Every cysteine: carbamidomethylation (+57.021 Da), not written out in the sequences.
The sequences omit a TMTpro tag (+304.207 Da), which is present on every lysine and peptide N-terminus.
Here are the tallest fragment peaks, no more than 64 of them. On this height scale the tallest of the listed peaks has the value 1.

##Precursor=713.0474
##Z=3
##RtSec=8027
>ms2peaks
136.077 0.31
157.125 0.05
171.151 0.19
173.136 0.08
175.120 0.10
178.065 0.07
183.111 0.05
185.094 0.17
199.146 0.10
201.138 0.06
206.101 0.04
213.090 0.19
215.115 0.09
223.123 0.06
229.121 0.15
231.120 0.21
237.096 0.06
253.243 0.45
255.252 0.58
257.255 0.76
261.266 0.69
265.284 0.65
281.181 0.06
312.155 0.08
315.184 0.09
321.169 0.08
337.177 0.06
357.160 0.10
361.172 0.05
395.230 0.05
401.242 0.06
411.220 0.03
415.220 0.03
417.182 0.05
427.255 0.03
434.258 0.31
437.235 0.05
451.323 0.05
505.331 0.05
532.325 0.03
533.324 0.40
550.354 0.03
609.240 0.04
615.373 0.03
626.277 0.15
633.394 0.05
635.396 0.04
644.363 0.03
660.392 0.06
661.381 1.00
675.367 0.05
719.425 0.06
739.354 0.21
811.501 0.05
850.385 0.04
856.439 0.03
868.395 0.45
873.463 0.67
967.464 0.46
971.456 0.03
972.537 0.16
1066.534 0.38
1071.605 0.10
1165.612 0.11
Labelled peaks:
immonium Y: 136.08
int. VV-CO: 171.15
y1: 175.12
int. VV: 199.15
int. PDV: 312.16
int. VVVE: 427.26
b1: 434.26
a2: 505.33
b2: 533.32
y4-NH3: 609.24
y4: 626.28
a3: 633.39
b3-NH3: 644.36
b3: 661.38
y5: 739.35
y6-H2O: 850.39
b5-NH3: 856.44
y6: 868.40
b5: 873.46
y7: 967.46
b6: 972.54
y8: 1066.53
b7: 1071.61
y9: 1165.61
Peptide matches:
1. EVQPDVVVVELCQYR (confident)
PTMs: only the fixed ones | Calculated monoisotopic mass: 2136.1210 Da | Share of listed intensity explained: 49% | Protein: TraB domain containing (Trabd, G3I2V0) | Species: Cricetulus griseus | Neutral mass: 2136.120 Da

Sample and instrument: Sample source (organism): Cricetulus griseus. Experimental condition: run type: fraction series; strain: CHO-K1 GS; material: cells; extract: tryptic peptides, high pH reversed-phase fraction; fraction: fraction 2. The digesting enzyme was trypsin. Instrument of acquisition: timsTOF Pro.